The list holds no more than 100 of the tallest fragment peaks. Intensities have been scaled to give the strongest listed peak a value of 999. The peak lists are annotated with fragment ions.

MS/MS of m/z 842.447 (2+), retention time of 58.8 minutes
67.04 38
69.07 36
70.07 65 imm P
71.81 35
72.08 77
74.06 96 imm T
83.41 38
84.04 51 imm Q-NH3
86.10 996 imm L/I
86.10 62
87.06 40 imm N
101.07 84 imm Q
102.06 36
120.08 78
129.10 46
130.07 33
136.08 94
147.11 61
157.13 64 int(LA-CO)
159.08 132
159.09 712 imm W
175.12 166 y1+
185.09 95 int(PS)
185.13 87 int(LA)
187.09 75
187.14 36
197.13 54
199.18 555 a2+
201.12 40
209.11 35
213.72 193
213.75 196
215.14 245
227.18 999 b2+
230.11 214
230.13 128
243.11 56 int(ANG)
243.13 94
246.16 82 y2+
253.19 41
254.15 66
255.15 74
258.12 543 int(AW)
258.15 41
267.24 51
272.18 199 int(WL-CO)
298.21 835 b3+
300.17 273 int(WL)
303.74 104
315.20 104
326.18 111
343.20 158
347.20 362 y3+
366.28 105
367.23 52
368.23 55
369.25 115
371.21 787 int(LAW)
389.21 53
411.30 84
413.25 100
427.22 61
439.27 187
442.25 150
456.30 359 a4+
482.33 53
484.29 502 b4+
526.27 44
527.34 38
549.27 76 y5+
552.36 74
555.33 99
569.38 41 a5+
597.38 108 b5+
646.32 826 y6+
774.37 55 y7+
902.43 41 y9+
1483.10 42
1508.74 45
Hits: {"ILAWLANGAQPSDTAR": 0.99}
Modified residues: none | Calculated mass: 1682.8740 Da | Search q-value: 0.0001 | Source protein: Small ribosomal subunit protein bS16 (rpsP, A0A3F3HC10) | Protein's organism: Fructobacillus tropaeoli | Measured neutral mass: 1682.879 Da | Residues whose order the peaks leave open: A6-N7, G8-A9, S12-D13

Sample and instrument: The sample comes from Fructobacillus tropaeoli. Conditions of this sample: strain: CRL 2034; material: cell-free extract; medium: MRSf; time: 24 h growth; extract: size-exclusion chromatography selenium peak fraction, trypsin digest. The digesting enzyme was trypsin. The mass spectrometer used was Q Exactive HF, with HCD as the fragmentation method.